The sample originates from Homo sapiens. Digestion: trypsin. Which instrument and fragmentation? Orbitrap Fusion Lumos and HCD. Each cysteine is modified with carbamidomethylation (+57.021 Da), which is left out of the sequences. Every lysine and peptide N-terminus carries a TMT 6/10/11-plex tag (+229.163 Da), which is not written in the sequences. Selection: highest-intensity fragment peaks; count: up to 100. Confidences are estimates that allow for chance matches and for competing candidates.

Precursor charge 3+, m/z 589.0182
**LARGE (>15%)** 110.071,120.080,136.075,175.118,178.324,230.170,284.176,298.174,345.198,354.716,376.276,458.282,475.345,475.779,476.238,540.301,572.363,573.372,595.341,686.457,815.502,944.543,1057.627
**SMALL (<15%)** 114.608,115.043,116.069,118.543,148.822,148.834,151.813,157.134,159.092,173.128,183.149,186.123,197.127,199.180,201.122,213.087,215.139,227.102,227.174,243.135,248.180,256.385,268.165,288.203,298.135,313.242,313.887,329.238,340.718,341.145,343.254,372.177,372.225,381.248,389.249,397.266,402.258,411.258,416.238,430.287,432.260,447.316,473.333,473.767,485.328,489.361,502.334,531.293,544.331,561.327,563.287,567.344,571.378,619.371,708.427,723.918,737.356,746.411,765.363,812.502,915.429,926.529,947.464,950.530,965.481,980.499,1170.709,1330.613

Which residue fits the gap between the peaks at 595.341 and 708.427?
The gap amounts to 113.086; the matching residue is leucine or isoleucine (L/I) at residue mass 113.084.

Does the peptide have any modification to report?
No, none.

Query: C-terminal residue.
Residue: arginine (R).

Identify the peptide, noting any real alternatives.
  DLHLLEEIALTLR (0.99)

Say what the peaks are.
298.174 b3^2 | 595.341 b3 | 230.170 tag ion | 458.282 b2 | 944.543 y8 | 354.716 b4^2 | 573.372 y5 | 1057.627 y9 | 110.071 immonium H | 686.457 y6 | 815.502 y7 | 540.301 b7^2 | 475.779 b6^2 | 175.118 y1 | 345.198 b1 | 567.344 a3 | 708.427 b4 | 411.258 b5^2 | 502.334 y4 | 372.177 LEE internal | 926.529 y8-H2O | 430.287 a2 | 389.249 y3 | 215.139 LT internal | 186.123 y3-H2O^2 | 1170.709 y10 | 288.203 y2 | 199.180 LL-CO internal | 243.135 LE internal | 197.127 LT-H2O internal | 227.174 LL internal | 402.258 b5-H2O^2 | 372.225 y3-NH3 | 531.293 b7-H2O^2

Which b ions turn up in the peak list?
b1, b2, b3, b4, b5, b6 and b7.